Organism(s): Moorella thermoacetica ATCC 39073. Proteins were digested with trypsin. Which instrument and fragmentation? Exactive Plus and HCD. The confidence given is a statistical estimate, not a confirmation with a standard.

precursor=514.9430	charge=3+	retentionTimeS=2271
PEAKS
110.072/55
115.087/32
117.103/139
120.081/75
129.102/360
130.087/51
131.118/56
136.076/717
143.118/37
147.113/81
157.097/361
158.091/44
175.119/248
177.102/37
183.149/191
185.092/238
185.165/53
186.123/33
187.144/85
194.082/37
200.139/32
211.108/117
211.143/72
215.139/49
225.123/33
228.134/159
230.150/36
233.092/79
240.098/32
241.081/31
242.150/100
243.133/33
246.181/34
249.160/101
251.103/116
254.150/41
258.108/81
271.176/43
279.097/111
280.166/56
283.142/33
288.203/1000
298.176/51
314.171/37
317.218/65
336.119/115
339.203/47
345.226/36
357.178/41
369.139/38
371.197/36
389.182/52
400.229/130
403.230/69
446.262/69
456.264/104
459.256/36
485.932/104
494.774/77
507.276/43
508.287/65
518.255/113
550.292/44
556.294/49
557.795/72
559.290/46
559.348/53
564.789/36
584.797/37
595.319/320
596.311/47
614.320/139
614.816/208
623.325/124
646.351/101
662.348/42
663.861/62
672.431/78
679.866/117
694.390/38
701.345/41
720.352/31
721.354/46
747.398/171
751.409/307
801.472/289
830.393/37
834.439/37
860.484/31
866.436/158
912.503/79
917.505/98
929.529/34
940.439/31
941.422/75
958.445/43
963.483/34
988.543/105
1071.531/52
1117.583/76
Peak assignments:
175.119 y1
288.203 y2
403.230 y3
518.255 y4
646.351 y5
747.398 y6
860.484 y7
917.505 y8
459.256 y8^2
988.543 y9
494.774 y9^2
1117.583 y10
623.325 y11^2
679.866 y12^2
485.932 y13^3
185.092 b2
298.176 b3
158.091 y1-NH3
271.176 y2-NH3
550.292 y10-H2O^2
614.320 y11-H2O^2
614.816 y11-NH3^2
280.166 b3-H2O
157.097 a2
240.098 internal EAG-H2O
242.150 internal AGL
258.108 internal EAG
339.203 internal PLQ
Match: SPLQEAGLTKDDIR
Reliability: 99%
Alternatives: none
Modified residues: none
Calculated mass: 1541.8049 Da
Explained intensity: 39%
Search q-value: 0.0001
Neutral mass: 1541.807 Da
Residues whose order the peaks leave open: none